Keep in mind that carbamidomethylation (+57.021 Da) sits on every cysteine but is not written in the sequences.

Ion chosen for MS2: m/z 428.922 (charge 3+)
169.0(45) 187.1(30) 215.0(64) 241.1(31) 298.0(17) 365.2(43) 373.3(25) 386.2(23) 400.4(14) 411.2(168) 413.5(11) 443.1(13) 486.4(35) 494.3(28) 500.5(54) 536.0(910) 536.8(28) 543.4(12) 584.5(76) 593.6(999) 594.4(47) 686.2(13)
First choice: VDAERN[Deamidated]LLLIK
P(correct): 95%
Modified residues: deamidation on N6; Elemental formula: C57H101N15O18; Share of listed intensity explained: 81%; Protein match: Large ribosomal subunit protein uL3 (rplC, P42920); Location: 179-189; Taxon: Bacillus subtilis; Precursor neutral mass: 1283.744 Da
Ion assignments: y3 +LIK (373.3), y4 +L (486.4), y8++ (500.5), y9++ +A (536.0), y10++ +D (593.6), b2 +VD (215.0), y10-H2O++ (584.5)

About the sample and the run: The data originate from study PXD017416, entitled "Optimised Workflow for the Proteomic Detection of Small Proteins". This one is from Bacillus subtilis subsp. subtilis str. 168. Sample details: strain: 168 trp+; material: cells (intracellular proteins); extract: Lys-C digest; method: LTQ Orbitrap Elite, CID. Fragmentation = CID. Fragment masses are of low resolution, good to about 0.5 m/z.